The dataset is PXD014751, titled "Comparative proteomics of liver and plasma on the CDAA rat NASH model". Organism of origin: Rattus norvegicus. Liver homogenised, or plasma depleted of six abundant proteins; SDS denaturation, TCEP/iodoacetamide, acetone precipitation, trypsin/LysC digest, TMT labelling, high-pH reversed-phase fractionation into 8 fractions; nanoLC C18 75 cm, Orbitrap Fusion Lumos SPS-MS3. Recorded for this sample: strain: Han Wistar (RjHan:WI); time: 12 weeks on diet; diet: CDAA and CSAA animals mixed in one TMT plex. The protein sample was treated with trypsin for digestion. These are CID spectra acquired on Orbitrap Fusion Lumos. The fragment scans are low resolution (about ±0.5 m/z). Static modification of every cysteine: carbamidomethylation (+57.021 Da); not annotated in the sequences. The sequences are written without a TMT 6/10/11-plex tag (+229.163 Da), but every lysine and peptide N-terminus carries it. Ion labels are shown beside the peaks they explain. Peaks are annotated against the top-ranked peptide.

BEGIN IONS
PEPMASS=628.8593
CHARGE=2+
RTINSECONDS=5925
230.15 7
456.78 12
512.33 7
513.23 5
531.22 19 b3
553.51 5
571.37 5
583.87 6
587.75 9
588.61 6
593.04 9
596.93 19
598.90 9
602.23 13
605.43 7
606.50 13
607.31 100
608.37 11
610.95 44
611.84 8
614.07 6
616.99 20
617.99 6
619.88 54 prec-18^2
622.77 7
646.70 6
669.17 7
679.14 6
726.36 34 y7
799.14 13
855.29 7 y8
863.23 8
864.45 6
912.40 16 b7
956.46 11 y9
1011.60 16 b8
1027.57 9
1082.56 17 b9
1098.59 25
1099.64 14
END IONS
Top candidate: ATEGPNLVAR, confident
Modifications: only the fixed ones
Molecular formula: C51[13C]4H94N15[15N]O17
Monoisotopic mass: 1255.7087 Da
Precursor error: -3.7 ppm
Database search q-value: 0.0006
Precursor neutral mass: 1255.704 Da
Cleavage: one end was not made by the enzyme